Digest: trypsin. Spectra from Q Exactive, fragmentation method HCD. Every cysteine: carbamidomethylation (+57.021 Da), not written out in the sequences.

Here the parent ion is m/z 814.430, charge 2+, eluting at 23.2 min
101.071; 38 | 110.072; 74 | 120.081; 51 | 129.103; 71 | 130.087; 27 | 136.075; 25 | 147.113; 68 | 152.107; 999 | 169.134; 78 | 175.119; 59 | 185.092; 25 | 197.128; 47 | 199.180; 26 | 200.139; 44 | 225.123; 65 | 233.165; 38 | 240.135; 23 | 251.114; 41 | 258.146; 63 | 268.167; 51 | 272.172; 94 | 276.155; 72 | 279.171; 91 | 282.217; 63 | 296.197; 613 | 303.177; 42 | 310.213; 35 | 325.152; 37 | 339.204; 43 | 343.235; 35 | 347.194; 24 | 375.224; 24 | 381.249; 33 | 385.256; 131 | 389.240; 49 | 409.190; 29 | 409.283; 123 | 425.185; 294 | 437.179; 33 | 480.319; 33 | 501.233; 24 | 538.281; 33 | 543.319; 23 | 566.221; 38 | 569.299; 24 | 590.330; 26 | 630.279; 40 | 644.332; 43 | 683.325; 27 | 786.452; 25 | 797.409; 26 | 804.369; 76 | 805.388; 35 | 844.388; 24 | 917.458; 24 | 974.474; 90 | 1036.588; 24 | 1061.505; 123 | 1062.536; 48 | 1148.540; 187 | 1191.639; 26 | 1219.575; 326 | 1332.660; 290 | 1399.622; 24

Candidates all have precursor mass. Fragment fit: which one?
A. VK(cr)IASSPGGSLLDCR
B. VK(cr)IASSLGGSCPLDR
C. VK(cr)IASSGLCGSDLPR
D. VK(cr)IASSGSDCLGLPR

It's C: VK(cr)IASSGLCGSDLPR. Matched b and y ions per candidate: 9 for A, 10 for B, 14 for C and 12 for D.

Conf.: almost certain, 99%
Fragment annotation:
b2	296.197
y12	1219.575
y13	1332.660
y11	1148.540
y3	385.256
b3	409.283
y10	1061.505
y2	272.172
b2-NH3	279.171
y9	974.474
y7	804.369
internal SGL	258.146
internal K(cr)I-CO	282.217
y1	175.119
y6	644.332
internal K(cr)I	310.213
b4	480.319
internal K(cr)IA	381.249
y8	917.458
internal SGL-H2O	240.135